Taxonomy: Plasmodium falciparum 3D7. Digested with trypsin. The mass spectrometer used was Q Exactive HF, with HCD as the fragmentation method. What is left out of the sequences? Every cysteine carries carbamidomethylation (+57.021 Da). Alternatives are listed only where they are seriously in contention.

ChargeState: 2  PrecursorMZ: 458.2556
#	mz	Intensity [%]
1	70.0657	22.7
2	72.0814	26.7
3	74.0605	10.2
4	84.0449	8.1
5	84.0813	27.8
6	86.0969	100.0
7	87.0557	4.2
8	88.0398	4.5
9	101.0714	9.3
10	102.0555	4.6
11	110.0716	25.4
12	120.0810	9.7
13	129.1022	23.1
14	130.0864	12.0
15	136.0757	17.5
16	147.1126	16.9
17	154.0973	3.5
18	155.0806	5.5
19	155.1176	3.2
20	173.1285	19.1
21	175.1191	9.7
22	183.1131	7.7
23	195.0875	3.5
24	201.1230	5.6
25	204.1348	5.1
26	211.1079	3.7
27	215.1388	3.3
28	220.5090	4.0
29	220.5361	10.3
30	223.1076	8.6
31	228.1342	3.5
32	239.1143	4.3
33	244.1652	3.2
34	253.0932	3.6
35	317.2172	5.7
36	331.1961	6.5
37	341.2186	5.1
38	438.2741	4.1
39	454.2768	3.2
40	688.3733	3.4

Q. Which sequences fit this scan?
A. LNFSHGLK [high, 98%]

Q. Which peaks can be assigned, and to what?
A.
  147.11 y1
  317.22 y3
  454.28 y4
  688.37 y6
  228.13 b2
  129.10 y1-H2O
  130.09 y1-NH3
  211.11 b2-NH3
  195.09 HG internal
  84.08 immonium K-NH3
  86.10 immonium L/I
  87.06 immonium N
  110.07 immonium H
  120.08 immonium F

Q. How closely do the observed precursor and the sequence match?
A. Since the calculated m/z is 458.2560, the error works out to -0.8 ppm.

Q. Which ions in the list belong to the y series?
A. y1, y3, y4 and y6.